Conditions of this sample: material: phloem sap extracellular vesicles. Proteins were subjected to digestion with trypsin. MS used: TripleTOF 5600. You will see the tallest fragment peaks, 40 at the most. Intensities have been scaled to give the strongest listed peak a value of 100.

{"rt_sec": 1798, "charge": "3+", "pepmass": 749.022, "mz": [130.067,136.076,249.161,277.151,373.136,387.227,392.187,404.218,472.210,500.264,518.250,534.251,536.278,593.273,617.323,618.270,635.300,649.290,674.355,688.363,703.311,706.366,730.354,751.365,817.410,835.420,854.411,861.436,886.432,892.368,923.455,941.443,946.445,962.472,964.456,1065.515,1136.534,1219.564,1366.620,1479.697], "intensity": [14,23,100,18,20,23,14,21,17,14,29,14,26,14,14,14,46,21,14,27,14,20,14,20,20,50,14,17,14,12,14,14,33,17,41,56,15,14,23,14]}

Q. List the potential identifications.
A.
1) IYDEQVLTM(ox)ATEEAVNTSSK: 99%

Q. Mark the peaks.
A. 136.076 imm(Y), 249.161 a2, 277.151 b2, 373.136 DEQ internal, 392.187 b3, 404.218 y4-H2O, 518.250 y5-H2O, 536.278 y5, 617.323 y6-H2O, 649.290 b5, 688.363 y7-H2O, 706.366 y7, 730.354 b6-H2O, 817.410 y8-H2O, 835.420 y8, 854.411 y16-NH3++, 861.436 b7, 946.445 y9-H2O, 962.472 b8, 964.456 y9, 1065.515 y10, 1136.534 y11, 1366.620 y13-H2O, 1479.697 y14-H2O

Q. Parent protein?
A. Agglutinin domain-containing protein (E5676_scaffold266G001170, A0A5A7TF97), residues 309 to 328 (not unique: other genes encoding it, 1).

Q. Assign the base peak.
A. It is a2 at m/z 249.161: the first 2 residues (IY), charge 1+, minus CO.

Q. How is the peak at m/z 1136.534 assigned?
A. The ion observed at m/z 1136.534 is y11. It represents the last 11 residues (ATEEAVNTSSK), charge 1+.